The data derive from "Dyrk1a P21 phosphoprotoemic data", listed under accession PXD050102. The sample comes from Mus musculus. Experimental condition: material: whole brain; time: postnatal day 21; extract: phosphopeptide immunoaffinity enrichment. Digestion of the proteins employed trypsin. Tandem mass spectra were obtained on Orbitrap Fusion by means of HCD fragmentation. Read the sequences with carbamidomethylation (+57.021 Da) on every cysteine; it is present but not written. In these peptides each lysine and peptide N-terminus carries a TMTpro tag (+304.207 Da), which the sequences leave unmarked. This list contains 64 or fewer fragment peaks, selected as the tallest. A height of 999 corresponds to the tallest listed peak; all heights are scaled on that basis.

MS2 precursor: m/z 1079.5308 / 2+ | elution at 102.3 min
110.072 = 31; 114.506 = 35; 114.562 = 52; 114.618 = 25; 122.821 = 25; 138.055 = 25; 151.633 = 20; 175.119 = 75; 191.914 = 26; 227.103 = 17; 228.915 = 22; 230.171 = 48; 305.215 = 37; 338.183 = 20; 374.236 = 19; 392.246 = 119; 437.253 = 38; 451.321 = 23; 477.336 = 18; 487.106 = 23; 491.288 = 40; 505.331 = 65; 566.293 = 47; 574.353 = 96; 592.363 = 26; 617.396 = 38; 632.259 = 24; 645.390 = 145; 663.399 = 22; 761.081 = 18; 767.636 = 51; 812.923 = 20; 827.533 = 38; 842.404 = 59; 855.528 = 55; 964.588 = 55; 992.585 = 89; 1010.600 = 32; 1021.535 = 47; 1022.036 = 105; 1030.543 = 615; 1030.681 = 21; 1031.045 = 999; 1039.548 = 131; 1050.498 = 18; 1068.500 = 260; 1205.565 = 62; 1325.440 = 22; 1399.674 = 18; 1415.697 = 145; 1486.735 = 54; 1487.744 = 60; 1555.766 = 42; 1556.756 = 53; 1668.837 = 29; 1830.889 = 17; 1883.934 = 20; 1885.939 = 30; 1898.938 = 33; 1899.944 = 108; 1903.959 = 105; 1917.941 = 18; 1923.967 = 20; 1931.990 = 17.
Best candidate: SLS(ph)APLHPEFEEVYR, almost certain
Formula: C89[13C]7H146N21[15N]2O31P | Monoisotopic mass: 2157.0468 Da | Bond coverage: 11 of 14 | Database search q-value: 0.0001 | From protein: Coiled-coil domain-containing protein 92 (Ccdc92, Q8VDN4) | Species: Mus musculus | Observed mass: 2157.047 Da
Fragment matches: [(110.072, "H immonium"), (175.119, "y_1"), (227.103, "int. PE"), (305.215, "tag ion"), (338.183, "y_2"), (392.246, "b_1"), (437.253, "y_3"), (477.336, "a_2"), (505.331, "b_2"), (566.293, "y_4"), (574.353, "b_3-H3PO4"), (632.259, "int. PEFEE"), (645.390, "b_4-H3PO4"), (842.404, "y_6"), (855.528, "b_6-H3PO4"), (992.585, "b_7-H3PO4"), (1030.543, "parent-H3PO4++"), (1031.045, "parent-H3PO4++ isotope"), (1050.498, "y_8-H2O"), (1068.500, "y_8"), (1205.565, "y_9"), (1415.697, "y_11"), (1486.735, "y_12"), (1487.744, "y_12 isotope"), (1555.766, "y_13-H3PO4"), (1556.756, "y_13-H3PO4 isotope"), (1668.837, "y_14-H3PO4")]